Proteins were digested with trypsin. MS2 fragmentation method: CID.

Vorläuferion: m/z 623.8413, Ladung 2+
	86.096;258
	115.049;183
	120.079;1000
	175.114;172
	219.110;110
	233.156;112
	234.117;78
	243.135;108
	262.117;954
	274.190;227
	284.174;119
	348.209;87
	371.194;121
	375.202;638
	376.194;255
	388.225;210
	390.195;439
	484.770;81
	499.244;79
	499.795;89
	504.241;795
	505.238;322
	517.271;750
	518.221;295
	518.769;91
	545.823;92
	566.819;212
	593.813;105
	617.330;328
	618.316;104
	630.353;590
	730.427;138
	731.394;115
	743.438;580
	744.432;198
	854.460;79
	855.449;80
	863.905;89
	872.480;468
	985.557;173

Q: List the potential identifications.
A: [Carbamyl]-AFLELLENVR
Confidence: probable, 90%
Next best: n/a

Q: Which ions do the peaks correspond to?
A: 86.096 [immonium L/I]; 115.049 [b_1]; 120.079 [immonium F]; 243.135 [LE internal]; 262.117 [b_2]; 274.190 [y_2]; 375.202 [b_3]; 388.225 [y_3]; 484.770 [y_8-NH3++]; 504.241 [b_4]; 517.271 [y_4]; 566.819 [y_9++]; 617.330 [b_5]; 630.353 [y_5]; 730.427 [b_6]; 743.438 [y_6]; 854.460 [y_7-H2O]; 855.449 [y_7-NH3]; 872.480 [y_7]; 985.557 [y_8]

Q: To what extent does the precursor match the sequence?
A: Calculation gives m/z 623.8431, hence an error of -3.0 ppm.

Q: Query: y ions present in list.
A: y2, y3, y4, y5, y6, y7, y8 and y9.

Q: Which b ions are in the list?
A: b1, b2, b3, b4, b5 and b6.